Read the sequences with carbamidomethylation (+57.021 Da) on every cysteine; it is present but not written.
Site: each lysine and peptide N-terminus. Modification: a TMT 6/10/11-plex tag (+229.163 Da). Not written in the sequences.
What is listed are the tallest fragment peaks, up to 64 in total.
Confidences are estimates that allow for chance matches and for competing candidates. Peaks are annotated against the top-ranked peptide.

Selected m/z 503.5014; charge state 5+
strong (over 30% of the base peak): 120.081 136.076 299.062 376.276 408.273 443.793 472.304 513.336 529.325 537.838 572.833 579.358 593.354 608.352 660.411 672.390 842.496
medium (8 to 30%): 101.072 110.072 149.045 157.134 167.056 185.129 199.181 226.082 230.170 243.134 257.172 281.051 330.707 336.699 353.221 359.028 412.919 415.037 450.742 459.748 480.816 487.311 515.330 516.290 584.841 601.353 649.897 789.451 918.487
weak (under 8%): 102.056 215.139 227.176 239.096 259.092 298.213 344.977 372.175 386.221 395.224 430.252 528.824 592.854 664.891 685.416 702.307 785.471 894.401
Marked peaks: [(101.072, "imm Q"), (102.056, "imm E"), (110.072, "imm H"), (120.081, "imm F"), (157.134, "internal LA-CO"), (185.129, "internal LA"), (199.181, "internal LI-CO"), (215.139, "internal IE-CO"), (227.176, "internal LI"), (230.170, "cleaved tag"), (243.134, "internal IE"), (257.172, "y2(2+)"), (259.092, "internal EE"), (298.213, "internal LAL"), (330.707, "y3(2+)"), (372.175, "internal IEE"), (376.276, "y1"), (386.221, "y4-H2O(2+)"), (395.224, "y4(2+)"), (408.273, "b3(2+)"), (443.793, "b4(2+)"), (450.742, "y5-H2O(2+)"), (459.748, "y5(2+)"), (472.304, "b5(2+)"), (513.336, "y2"), (516.290, "y6(2+)"), (529.325, "b6(2+)"), (572.833, "y7(2+)"), (584.841, "b7-NH3(2+)"), (593.354, "b7(2+)"), (608.352, "y8(2+)"), (649.897, "b8(2+)"), (660.411, "y3"), (664.891, "y9(2+)"), (685.416, "b9(2+)"), (789.451, "y4"), (918.487, "y5")]
Candidates, best first:
1. KLDAGNQLALIEEFHK (prob. 99%)
Modifications: only the fixed ones
Precursor mass error: +3.3 ppm
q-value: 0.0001
Observed mass: 2512.471 Da

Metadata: The biological source of the sample is Rattus norvegicus. Sample details: material: adenohypophysis; multiplexed conditions: negative control and GnRH (gonadorelin) treated. The protease used was trypsin. Instrument and fragmentation method: Q Exactive HF, HCD.